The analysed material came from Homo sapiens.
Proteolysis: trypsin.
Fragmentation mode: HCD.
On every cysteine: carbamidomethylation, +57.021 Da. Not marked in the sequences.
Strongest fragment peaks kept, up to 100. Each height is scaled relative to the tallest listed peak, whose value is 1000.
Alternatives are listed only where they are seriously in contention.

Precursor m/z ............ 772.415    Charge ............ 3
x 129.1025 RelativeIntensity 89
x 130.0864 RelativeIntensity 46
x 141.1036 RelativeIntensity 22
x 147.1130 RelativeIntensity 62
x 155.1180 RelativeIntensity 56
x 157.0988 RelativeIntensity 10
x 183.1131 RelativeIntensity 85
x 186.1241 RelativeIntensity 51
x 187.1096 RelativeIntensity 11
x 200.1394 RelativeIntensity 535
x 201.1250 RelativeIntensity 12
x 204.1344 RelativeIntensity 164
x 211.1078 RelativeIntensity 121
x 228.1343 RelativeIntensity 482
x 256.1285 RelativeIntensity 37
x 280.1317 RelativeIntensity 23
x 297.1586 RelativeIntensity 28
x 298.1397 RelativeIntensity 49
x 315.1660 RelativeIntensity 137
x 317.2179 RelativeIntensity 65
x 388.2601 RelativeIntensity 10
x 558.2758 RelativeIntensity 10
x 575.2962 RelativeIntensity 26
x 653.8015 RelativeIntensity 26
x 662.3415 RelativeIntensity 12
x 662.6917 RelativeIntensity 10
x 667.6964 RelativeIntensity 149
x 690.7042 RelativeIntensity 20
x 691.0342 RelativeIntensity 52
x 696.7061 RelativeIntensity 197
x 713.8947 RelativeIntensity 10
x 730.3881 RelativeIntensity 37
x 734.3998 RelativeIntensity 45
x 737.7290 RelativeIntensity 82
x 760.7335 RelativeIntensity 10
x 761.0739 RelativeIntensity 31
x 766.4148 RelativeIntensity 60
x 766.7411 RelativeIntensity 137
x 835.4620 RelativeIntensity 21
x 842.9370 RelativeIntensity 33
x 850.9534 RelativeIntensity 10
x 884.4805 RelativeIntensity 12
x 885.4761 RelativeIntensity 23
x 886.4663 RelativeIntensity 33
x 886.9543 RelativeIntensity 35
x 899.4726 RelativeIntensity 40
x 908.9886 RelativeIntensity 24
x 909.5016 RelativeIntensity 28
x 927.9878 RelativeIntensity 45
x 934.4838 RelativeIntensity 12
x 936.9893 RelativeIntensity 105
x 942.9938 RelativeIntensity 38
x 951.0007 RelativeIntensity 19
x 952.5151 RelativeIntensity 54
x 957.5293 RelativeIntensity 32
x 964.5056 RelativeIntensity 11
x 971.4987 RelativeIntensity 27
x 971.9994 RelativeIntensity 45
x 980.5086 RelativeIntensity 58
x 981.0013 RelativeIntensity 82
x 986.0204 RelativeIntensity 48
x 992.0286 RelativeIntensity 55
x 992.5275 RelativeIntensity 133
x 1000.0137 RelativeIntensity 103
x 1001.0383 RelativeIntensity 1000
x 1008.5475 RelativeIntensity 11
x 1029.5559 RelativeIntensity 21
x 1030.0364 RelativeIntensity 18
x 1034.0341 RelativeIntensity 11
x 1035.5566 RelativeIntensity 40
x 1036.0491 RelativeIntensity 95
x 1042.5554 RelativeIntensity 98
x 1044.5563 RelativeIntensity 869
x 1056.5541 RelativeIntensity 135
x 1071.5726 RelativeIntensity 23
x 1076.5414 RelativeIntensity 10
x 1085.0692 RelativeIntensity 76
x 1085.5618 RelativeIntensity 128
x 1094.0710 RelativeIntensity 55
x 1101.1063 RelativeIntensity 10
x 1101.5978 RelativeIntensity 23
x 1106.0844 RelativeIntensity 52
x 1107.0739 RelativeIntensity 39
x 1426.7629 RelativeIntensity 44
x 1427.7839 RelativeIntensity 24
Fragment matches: 1001.0383 is y19++; 1044.5563 is y20++; 200.1394 is a2; 228.1343 is b2; 696.7061 is y20+++; 204.1344 is y2; 667.6964 is y19+++; 315.1660 is b3; 766.7411 is prec-NH3+++; 1056.5541 is b20++; 992.5275 is y19-NH3++; 1085.5618 is b21++ isotope; 211.1078 is b2-NH3; 1000.0137 is b19++; 1036.0491 is y20-NH3++; 129.1025 is y1-H2O; 183.1131 is int LS-H2O; 1085.0692 is b21++; 317.2179 is y3; 147.1130 is y1; 766.4148 is prec-H2O+++; 992.0286 is y19-H2O++; 952.5151 is y18++; 186.1241 is y2-H2O; 298.1397 is b3-NH3; 130.0864 is y1-NH3; 734.3998 is y21+++; 1035.5566 is y20-H2O++; 256.1285 is int PAS; 730.3881 is y7; 957.5293 is y9; 297.1586 is b3-H2O; 575.2962 is int PSFSR; 908.9886 is y17++; 835.4620 is y16++; 201.1250 is int LS; 187.1096 is y2-NH3; 1101.1063 is y21++; 713.8947 is y14++
Best hit: NLSPSFSRPASTIARPNMALGK, 99%
Calculated monoisotopic mass: 2314.2216 Da; Explained intensity: 78%; Bond coverage: 12 of 21; Species: Homo sapiens; Neutral mass: 2314.223 Da